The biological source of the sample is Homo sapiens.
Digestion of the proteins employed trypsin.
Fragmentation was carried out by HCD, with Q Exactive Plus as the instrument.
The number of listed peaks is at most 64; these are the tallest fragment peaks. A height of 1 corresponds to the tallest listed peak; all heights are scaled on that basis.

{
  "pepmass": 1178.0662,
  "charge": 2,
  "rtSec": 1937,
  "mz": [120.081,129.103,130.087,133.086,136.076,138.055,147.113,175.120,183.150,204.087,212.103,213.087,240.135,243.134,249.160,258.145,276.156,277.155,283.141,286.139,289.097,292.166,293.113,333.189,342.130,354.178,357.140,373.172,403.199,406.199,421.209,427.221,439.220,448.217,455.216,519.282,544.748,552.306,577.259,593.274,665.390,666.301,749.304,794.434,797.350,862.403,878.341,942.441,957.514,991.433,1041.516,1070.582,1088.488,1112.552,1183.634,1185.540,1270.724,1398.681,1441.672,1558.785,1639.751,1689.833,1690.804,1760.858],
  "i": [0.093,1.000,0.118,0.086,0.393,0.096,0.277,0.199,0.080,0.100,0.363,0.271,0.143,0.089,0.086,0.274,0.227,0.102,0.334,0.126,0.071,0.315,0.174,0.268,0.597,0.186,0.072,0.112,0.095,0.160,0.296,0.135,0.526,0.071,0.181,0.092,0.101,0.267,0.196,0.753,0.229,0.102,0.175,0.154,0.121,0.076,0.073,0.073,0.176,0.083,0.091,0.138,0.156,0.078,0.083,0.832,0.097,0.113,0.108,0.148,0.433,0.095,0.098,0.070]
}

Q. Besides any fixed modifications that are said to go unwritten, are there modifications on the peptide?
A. Yes: carbamidomethylation on C8.

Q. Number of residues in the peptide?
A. 19 residues in total.

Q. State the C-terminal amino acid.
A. Lysine (K).

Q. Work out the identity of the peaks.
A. 147.11 is y1 | 276.16 is y2 | 439.22 is y3 | 552.31 is y4 | 665.39 is y5 | 794.43 is y6 | 1070.58 is y8 | 1558.79 is y12 | 1689.83 is y13 | 1760.86 is y14 | 292.17 is b2 | 421.21 is b3 | 797.35 is b7 | 129.10 is y1-H2O | 130.09 is y1-NH3 | 258.15 is y2-H2O | 403.20 is b3-H2O | 577.26 is b5-H2O | 406.20 is LYE internal | 519.28 is LLYE internal | 136.08 is immonium Y

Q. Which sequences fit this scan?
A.
  YKESSAMC(cam)QSLLYELLYEK | near certain